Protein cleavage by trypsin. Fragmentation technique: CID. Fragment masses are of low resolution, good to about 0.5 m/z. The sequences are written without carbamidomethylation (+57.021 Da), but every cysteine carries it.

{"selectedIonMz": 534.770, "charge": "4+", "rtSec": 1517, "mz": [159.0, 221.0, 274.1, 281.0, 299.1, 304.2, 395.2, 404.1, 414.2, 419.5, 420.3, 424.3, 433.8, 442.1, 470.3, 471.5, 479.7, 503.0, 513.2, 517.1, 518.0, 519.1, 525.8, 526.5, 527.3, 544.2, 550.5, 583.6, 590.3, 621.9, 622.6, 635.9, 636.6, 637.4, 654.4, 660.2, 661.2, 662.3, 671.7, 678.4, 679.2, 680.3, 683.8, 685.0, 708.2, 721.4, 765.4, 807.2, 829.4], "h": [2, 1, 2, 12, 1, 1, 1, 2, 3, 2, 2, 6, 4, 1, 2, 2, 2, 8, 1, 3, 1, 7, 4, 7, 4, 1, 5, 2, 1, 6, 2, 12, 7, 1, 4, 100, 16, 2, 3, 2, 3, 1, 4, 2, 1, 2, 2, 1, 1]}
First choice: SADDVAHVAPSEQPSSKPSVK
Confidence: very high, 99%
Could also be: none
PTMs: none | Molecular formula: C90H146N26O34 | Theoretical neutral mass: 2135.0495 Da | Backbone bonds with an ion: 4 of 20 | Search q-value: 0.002 | Order not shown by the fragments: S1-A2, D3-V5, A6-A9, P10-S11, E12-K21
Peaks accounted for:
b2: 159.0
b9^2: 433.8
b11^2: 525.8
y16^3: 550.5
y12^2: 635.9
y19^3: 660.2